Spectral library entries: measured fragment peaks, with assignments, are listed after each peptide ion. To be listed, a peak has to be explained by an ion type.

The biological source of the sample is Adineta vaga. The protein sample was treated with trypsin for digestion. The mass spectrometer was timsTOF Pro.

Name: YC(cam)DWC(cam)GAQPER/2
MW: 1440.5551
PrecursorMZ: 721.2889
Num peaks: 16
324.098 9 b(2)
401.214 100 y(3)
439.127 41 b(3)
529.275 36 y(4)
597.211 32 a(4)
600.312 25 y(5)
625.203 6 b(4)
657.331 94 y(6)
800.338 17 y(7)-NH3
817.364 86 y(7)
913.302 16 b(7)
1003.437 37 y(8)
1041.352 24 b(8)
1100.439 8 y(9)-H2O
1118.470 96 y(9)
1278.509 19 y(10)
How sure: confident

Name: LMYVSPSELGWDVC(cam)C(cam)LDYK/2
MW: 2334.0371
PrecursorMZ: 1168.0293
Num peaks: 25
310.175 1 y(2)
332.162 1 internal YVS-H2O
350.169 2 internal YVS
401.165 1 internal SPSE
408.195 8 b(3)
425.205 2 y(3)
479.267 2 a(4)
484.243 1 internal PSELG
507.264 9 b(4)
576.285 3 b(5)-H2O
594.299 12 b(5)
698.324 1 y(5)
858.357 1 y(6)
907.430 1 b(8)
957.413 1 y(7)
1020.501 4 b(9)
1072.441 8 y(8)
1315.542 6 y(10)
1428.634 4 y(11)
1741.760 9 y(14)
1828.784 7 y(15)
1927.858 7 y(16)
2072.906 2 y(17)-H2O
2090.918 10 y(17)
2335.044 100 prec
How sure: confident

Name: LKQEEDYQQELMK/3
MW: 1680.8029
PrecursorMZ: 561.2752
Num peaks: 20
278.152 15 y(2)
370.249 6 b(3)
372.179 17 b(6)++
391.241 14 y(3)
453.715 13 b(7)++
520.278 31 y(4)
628.332 17 b(5)
631.310 52 y(5)-NH3
648.342 100 y(5)
726.331 15 b(6)-NH3
743.358 89 b(6)
758.388 10 y(6)-H2O
759.371 57 y(6)-NH3
776.394 60 y(6)
906.419 41 b(7)
939.460 12 y(7)
1037.472 7 y(8)-NH3
1054.498 13 y(8)
1291.596 14 b(10)
1518.654 8 b(12)-NH3
How sure: confident